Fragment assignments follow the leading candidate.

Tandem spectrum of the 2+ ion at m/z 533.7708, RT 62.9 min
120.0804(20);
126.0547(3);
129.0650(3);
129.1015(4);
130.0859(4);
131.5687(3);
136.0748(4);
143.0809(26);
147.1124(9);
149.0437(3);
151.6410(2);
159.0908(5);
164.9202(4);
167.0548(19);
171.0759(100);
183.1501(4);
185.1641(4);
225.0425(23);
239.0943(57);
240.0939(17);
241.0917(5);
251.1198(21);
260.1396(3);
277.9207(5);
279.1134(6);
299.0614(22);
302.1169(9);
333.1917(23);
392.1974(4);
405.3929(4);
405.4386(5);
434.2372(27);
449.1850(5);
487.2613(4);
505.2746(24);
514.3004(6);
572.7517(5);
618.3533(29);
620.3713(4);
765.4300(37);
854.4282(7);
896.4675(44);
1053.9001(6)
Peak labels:
* 120.0804 = F immonium
* 129.1015 = y1-H2O
* 130.0859 = y1-NH3
* 143.0809 = a1
* 147.1124 = y1
* 159.0908 = W immonium
* 171.0759 = b1
* 251.1198 = internal MF-CO
* 279.1134 = internal MF
* 302.1169 = b2
* 333.1917 = y2
* 392.1974 = internal MFL
* 434.2372 = y3
* 449.1850 = b3
* 487.2613 = y4-H2O
* 505.2746 = y4
* 618.3533 = y5
* 765.4300 = y6
* 896.4675 = y7
Proposed peptide: [+42.0106]-QMFLATWK 0.99
Error: -4.4 ppm
Share of listed intensity explained: 65%
Bonds covered: 7 of 7
From protein: AP-1 complex subunit beta-1 (AP1B1, Q10567)
Location: 844-851
Observed mass: 1065.527 Da
Residues the ladder does not order: none

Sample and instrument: The sample comes from Homo sapiens. Digestion enzyme: trypsin. The fragmentation method was HCD.